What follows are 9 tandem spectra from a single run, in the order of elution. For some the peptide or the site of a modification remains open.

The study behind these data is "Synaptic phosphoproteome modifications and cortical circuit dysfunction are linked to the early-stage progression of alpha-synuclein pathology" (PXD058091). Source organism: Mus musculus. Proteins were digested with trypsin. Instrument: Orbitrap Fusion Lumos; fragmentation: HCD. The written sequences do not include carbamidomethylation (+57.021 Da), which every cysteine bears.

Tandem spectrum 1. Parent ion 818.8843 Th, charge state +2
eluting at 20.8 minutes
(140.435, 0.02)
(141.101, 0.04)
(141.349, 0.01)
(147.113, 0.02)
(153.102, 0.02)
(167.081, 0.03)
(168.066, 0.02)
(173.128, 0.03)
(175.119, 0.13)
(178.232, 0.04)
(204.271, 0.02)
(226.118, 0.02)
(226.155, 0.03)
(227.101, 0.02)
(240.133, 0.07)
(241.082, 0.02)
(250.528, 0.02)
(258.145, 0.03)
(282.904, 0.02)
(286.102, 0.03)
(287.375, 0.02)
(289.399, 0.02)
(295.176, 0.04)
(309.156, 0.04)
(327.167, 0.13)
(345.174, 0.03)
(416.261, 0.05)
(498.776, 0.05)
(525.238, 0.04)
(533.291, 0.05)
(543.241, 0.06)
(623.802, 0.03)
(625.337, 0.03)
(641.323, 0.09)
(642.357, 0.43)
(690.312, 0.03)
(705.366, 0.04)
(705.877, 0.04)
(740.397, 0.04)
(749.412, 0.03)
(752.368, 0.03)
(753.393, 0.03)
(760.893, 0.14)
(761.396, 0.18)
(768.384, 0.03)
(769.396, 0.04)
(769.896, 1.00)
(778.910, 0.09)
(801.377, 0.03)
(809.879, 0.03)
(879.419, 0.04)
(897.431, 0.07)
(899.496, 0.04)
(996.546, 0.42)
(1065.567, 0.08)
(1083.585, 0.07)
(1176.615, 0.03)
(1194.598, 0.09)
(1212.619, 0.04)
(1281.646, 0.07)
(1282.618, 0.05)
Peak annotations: y1 175.119 | int PK 226.155 | int EP 227.101 | b2-H2O 240.133 | b2 258.145 | b3-H2O 327.167 | b3 345.174 | y3 416.261 | y8^2 498.776 | y9-H3PO4^2 533.291 | b5-H3PO4 543.241 | y11-H3PO4^2 641.323 | y5 642.357 | y11^2 690.312 | y12-H3PO4^2 705.366 | y6-H2O 753.393 | b7-H3PO4 768.384 | precursor-H3PO4^2 769.896 | precursor-H2O^2 809.879 | b8-H3PO4 897.431 | y7 899.496 | y8 996.546 | y9-H3PO4 1065.567 | y11-H3PO4 1281.646
Likeliest peptide: (+42.01)-SKSES(+79.97)PKEPEQLR (55%); else (+42.01)-SKS(+79.97)ESPKEPEQLR (45%)
Positional isomers that this scan does not fully resolve.

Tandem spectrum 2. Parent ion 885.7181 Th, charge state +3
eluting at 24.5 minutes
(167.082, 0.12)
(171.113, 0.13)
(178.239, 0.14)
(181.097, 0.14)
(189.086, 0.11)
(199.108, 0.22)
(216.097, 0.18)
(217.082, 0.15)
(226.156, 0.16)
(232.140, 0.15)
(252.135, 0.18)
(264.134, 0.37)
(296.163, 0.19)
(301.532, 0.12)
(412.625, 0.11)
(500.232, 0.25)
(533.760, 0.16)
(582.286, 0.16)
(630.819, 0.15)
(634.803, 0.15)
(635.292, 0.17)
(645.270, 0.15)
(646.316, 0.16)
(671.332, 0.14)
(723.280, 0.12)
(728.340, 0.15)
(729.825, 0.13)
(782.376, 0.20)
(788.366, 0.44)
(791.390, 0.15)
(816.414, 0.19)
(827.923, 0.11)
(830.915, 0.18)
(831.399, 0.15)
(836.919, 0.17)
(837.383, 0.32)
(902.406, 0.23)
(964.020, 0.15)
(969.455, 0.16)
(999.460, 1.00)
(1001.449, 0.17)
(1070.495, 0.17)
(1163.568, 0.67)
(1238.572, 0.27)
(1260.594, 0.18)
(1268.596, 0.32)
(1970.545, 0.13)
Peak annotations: y2 232.140 | y10^2 500.232 | y13^2 634.803 | y7 728.340 | y16^2 782.376 | y9 902.406 | y10 999.460 | y11 1070.495 | y13 1268.596
Likeliest peptide: SSPDS(+79.97)PENTPPPTPTAPSSGSQHSGR (35%); else SS(+79.97)PDSPENTPPPTPTAPSSGSQHSGR (30%); else SSPDSPENT(+79.97)PPPTPTAPSSGSQHSGR (20%); else S(+79.97)SPDSPENTPPPTPTAPSSGSQHSGR (5%)
Positional isomers that this scan does not fully resolve.

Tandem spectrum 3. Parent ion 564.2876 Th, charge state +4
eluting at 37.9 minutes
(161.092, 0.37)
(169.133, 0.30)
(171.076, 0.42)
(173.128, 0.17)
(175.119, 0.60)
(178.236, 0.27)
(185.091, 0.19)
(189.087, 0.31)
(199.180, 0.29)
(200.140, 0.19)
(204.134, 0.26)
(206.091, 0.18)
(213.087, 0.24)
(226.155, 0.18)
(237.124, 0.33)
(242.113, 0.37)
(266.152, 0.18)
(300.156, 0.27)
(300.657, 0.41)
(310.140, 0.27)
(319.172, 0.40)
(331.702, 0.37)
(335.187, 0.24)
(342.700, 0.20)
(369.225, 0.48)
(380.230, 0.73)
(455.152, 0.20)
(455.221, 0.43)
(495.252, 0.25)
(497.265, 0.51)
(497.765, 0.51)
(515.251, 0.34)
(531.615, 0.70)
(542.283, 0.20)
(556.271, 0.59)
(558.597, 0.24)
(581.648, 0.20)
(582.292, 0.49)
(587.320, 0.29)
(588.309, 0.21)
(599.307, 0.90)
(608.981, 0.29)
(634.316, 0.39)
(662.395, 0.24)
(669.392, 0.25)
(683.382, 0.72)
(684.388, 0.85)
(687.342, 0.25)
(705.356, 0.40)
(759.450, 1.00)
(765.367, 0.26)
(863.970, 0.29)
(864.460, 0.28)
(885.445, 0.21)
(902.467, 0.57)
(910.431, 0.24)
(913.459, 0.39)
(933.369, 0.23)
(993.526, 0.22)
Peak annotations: a2 161.092 | b2-H2O 171.076 | y1 175.119 | b2 189.087 | b3-H2O 242.113 | y6^2 331.702 | y3 369.225 | y7^2 380.230 | y15^3 608.981 | y6 662.395 | y7 759.450 | y15-H3PO4^2 863.970
Likeliest peptide: STAAVS(+79.97)YTNYKKTPPPVPPR (30%); else STAAVSYTNYKKT(+79.97)PPPVPPR (25%); else STAAVSYT(+79.97)NYKKTPPPVPPR (15%); else STAAVSY(+79.97)TNYKKTPPPVPPR (10%)
Positional isomers that this scan does not fully resolve.

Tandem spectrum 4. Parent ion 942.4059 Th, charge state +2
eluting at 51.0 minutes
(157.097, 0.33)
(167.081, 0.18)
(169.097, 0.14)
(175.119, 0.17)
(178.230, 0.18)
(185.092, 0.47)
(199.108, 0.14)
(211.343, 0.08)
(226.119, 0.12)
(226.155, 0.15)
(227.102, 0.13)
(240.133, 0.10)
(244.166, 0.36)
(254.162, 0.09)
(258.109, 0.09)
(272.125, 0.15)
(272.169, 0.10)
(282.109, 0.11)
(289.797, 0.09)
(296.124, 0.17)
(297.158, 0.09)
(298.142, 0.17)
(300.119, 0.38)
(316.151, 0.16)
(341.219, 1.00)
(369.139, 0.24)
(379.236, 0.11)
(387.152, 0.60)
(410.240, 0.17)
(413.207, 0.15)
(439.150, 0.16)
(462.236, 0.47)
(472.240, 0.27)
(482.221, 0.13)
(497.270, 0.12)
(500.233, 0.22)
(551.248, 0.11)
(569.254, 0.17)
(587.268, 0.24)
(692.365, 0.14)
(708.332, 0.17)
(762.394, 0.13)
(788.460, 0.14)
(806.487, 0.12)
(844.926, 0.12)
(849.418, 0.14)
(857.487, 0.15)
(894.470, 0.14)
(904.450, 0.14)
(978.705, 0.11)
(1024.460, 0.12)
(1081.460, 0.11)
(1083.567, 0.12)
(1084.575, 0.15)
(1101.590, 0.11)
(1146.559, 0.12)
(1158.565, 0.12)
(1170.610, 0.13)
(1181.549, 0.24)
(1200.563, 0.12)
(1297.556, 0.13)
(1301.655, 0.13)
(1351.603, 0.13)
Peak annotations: a2 157.097 | b2-H2O 167.081 | b2 185.092 | int PE-CO 199.108 | y2-H2O 226.155 | int PE 227.102 | y2 244.166 | b3 272.125 | int PSD-H2O 282.109 | int SDL-H2O 298.142 | int PSD 300.119 | int SDL 316.151 | y3 341.219 | b4-H2O 369.139 | b4 387.152 | y4-H3PO4 410.240 | int PSDL 413.207 | a5 472.240 | b5-H2O 482.221 | y5-H3PO4 497.270 | b5 500.233 | b6-H2O 569.254 | b6 587.268 | y6 708.332 | y8-H3PO4 806.487 | y8 904.450 | y11 1297.556
Likeliest peptide: SPSDLSPES(+79.97)PVLSS(+79.97)PPK (95%)

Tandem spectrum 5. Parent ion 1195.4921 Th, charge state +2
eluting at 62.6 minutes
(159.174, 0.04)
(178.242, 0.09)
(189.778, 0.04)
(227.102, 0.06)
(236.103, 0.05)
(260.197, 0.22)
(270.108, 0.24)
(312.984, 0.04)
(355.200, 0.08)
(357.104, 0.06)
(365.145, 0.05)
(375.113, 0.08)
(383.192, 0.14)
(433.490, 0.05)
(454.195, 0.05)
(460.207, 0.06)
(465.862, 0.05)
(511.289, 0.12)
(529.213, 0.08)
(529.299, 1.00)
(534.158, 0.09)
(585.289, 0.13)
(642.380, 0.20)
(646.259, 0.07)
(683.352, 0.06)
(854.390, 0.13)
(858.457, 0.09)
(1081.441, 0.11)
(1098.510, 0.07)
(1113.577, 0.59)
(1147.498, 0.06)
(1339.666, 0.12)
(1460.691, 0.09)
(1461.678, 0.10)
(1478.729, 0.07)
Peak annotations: int PE 227.102 | y2 260.197 | int PGD 270.108 | b4-H2O 357.104 | b4 375.113 | int LPGD 383.192 | y5-H2O 511.289 | y5 529.299 | int PGTSEL 585.289 | y6 642.380 | b7 646.259 | y8 858.457 | y11 1113.577 | y13 1339.666
Likeliest peptide: SDDGLSAAS(+79.97)S(+79.97)PEPGTSELPGDLK (60%); else SDDGLS(+79.97)AASS(+79.97)PEPGTSELPGDLK (20%); else SDDGLS(+79.97)AAS(+79.97)SPEPGTSELPGDLK (5%)
Positional isomers that this scan does not fully resolve.

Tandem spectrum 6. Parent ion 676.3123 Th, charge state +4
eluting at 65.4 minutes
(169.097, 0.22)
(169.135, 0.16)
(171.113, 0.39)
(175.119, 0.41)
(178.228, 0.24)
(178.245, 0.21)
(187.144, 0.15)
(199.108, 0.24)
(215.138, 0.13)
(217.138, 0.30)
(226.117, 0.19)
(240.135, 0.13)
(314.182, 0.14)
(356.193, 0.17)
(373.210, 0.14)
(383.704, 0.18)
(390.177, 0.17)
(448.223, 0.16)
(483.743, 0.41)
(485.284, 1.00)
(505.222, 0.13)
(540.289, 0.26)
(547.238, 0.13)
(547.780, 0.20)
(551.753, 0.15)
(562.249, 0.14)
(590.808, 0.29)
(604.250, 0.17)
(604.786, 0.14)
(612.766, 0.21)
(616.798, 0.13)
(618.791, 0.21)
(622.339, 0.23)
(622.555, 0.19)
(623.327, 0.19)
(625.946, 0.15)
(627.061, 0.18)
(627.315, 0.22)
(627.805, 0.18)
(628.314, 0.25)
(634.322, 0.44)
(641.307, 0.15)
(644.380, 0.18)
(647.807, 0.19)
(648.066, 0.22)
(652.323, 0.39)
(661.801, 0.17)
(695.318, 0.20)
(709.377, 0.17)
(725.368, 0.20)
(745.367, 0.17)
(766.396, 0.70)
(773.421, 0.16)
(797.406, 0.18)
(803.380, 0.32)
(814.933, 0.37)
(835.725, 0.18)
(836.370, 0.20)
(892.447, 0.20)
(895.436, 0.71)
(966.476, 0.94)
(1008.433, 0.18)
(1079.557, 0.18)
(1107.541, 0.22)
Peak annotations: a2 171.113 | y1 175.119 | int TI-CO 187.144 | b2 199.108 | int TI 215.138 | int STIA 373.210 | y7^2 383.704 | y8^2 448.223 | y9^2 483.743 | y4 485.284 | y10^2 540.289 | y11^2 590.808 | b11-H3PO4^2 612.766 | y5 622.339 | y12^2 634.322 | y6 709.377 | y14-H3PO4^2 725.368 | y7 766.396 | y8 895.436 | y9 966.476 | b9 1008.433 | y10 1079.557
Likeliest peptide: TPSELHNDNFS(+79.97)LSTIAEGSHPNVR (90%); else TPS(+79.97)ELHNDNFSLSTIAEGSHPNVR (5%)
Positional isomers that this scan does not fully resolve.

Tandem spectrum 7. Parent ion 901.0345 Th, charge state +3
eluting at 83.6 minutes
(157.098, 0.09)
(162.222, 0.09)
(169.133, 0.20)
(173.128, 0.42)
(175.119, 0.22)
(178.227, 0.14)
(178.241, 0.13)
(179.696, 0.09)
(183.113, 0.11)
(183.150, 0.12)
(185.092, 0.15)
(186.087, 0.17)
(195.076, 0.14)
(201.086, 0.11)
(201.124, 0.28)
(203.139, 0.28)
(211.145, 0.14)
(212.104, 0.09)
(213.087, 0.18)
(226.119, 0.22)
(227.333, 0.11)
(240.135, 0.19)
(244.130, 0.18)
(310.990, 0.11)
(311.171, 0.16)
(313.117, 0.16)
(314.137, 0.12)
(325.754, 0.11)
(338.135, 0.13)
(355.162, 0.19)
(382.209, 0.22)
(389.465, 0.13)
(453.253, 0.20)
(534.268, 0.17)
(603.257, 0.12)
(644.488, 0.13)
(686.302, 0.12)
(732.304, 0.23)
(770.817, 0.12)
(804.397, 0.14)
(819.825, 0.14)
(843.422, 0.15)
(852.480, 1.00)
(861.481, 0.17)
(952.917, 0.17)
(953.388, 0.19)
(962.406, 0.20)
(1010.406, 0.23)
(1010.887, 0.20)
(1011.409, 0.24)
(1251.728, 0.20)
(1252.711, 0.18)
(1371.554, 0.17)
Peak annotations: y2 203.139 | b2-H2O 226.119 | b2 244.130 | b3-H2O 355.162 | b5 603.257 | b6 732.304
Likeliest peptide: DKEETEGNES(+79.97)SEATS(+79.97)PVNAIYSLA (15%); else DKEETEGNESS(+79.97)EATS(+79.97)PVNAIYSLA (15%); else DKEETEGNESSEATS(+79.97)PVNAIYS(+79.97)LA (5%); else DKEETEGNESSEAT(+79.97)S(+79.97)PVNAIYSLA (5%)
Positional isomers that this scan does not fully resolve.

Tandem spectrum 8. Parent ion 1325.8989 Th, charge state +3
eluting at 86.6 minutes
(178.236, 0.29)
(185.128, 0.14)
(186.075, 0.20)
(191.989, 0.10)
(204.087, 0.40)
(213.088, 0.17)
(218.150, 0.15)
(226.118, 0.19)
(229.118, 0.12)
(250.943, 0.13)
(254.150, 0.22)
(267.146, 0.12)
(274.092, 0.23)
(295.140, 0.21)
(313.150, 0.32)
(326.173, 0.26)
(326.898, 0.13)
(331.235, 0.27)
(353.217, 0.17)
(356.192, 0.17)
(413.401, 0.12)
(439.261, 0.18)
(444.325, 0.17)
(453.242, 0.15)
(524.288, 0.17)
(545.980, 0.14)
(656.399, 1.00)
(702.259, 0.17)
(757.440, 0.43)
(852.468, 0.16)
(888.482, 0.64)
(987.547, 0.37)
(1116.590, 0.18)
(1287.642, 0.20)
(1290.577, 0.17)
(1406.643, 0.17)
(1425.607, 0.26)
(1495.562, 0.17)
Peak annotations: y2 218.150 | b2 229.118 | int PDI 326.173 | y3 331.235 | y4 444.325 | y6 656.399 | y7 757.440 | y8 888.482 | y9 987.547 | y10 1116.590 | y12 1287.642
Likeliest peptide: IDEPNT(+79.97)PYHNMIGDDEDAYSDSEGNEVMTPDILAK (65%); else IDEPNTPYHNMIGDDEDAYS(+79.97)DSEGNEVMTPDILAK (15%); else IDEPNTPYHNMIGDDEDAYSDS(+79.97)EGNEVMTPDILAK (10%)
Positional isomers that this scan does not fully resolve.

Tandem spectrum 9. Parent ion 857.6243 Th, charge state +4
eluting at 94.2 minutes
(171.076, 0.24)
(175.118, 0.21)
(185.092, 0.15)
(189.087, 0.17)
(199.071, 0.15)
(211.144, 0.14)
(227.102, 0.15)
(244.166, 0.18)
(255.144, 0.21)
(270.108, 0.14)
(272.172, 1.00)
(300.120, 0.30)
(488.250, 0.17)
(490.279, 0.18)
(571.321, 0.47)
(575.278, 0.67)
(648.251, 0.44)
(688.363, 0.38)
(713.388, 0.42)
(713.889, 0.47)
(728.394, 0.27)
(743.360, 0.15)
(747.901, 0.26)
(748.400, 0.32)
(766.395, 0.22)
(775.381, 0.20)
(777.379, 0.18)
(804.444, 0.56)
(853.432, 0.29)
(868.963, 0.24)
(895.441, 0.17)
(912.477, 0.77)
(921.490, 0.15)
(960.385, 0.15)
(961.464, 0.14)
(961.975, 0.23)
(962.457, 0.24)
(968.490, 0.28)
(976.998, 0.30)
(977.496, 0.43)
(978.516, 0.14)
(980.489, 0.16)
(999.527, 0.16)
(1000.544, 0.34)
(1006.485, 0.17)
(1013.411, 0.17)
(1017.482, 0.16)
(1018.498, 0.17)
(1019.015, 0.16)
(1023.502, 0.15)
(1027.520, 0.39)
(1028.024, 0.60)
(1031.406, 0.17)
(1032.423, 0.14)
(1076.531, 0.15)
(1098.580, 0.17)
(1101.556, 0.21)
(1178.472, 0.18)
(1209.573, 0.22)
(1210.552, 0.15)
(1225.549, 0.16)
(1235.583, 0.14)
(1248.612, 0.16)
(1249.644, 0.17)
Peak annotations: b2-H2O 171.076 | y1 175.118 | b2 189.087 | int PI 211.144 | int EP 227.102 | y2-NH3 255.144 | y2 272.172 | b3-H2O 300.120 | y4 488.250 | y5 575.278 | y6 688.363 | y12^2 713.388 | y12^2 iso1 713.889 | y13-H3PO4^2 747.901 | y13-H3PO4^2 iso1 748.400 | y14-H3PO4^2 804.444 | y14^2 853.432 | y15-H3PO4^2 868.963 | y8-H2O 912.477 | b9-H3PO4 960.385 | y16^2 961.464 | y17-H3PO4^2 976.998 | y17-H3PO4^2 iso1 977.496 | y17-NH3^2 1017.482 | y18-H3PO4^2 1027.520 | y18-H3PO4^2 iso1 1028.024 | b10-H3PO4 1031.406 | b11-H3PO4 1178.472
Likeliest peptide: STEES(+79.97)LSEDAFTESELS(+79.97)PIREELLSSEPR (55%); else STEESLS(+79.97)EDAFTESELS(+79.97)PIREELLSSEPR (20%); else S(+79.97)TEESLSEDAFTESELS(+79.97)PIREELLSSEPR (15%); else ST(+79.97)EESLSEDAFTESELS(+79.97)PIREELLSSEPR (10%)
Positional isomers that this scan does not fully resolve.